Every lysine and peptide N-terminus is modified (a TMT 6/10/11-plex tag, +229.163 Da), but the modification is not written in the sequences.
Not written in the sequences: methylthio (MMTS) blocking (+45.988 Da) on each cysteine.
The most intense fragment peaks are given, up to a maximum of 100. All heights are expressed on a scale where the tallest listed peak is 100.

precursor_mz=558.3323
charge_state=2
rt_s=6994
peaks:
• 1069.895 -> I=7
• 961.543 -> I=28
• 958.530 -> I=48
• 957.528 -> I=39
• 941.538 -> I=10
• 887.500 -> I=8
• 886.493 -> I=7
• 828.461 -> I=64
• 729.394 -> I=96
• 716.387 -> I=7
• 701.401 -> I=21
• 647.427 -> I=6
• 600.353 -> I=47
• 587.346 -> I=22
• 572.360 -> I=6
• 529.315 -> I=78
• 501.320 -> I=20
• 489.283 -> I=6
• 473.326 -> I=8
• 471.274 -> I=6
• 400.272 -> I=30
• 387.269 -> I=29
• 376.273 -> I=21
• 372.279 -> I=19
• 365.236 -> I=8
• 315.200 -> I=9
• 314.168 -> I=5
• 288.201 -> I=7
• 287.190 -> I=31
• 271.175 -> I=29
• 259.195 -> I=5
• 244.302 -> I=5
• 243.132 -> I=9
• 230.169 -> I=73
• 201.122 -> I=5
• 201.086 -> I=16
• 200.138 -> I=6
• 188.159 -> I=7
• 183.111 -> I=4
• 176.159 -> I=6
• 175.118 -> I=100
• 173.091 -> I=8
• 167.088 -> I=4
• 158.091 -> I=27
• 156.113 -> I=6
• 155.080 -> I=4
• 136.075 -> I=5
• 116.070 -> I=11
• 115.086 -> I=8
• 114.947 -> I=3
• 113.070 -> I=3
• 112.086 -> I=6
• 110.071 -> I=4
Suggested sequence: GLEAEVLR [99%]
Molecular formula: C46[13C]4H87N12[15N]O15; Precursor error: -4.4 ppm; Observed mass: 1114.650 Da
Fragment matches: {"112.086": "Imm-R-NH3", "158.091": "y1-NH3", "173.091": "internal EA-CO", "175.118": "y1", "201.086": "internal EA", "230.169": "tag ion", "243.132": "internal LE", "259.195": "a1", "271.175": "y2-NH3", "287.190": "b1", "288.201": "y2", "314.168": "internal LEA", "372.279": "a2", "387.269": "y3", "400.272": "b2", "501.320": "a3", "529.315": "b3", "572.360": "a4", "587.346": "y5", "600.353": "b4", "701.401": "a5", "716.387": "y6", "729.394": "b5", "828.461": "b6", "941.538": "b7"}

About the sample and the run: Species listed for the study: Mus musculus and Rattus norvegicus. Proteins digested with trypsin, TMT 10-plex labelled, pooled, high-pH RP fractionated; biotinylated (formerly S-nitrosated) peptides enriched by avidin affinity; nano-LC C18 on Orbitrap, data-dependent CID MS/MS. Digestion of the proteins employed trypsin. MS used: Q Exactive HF.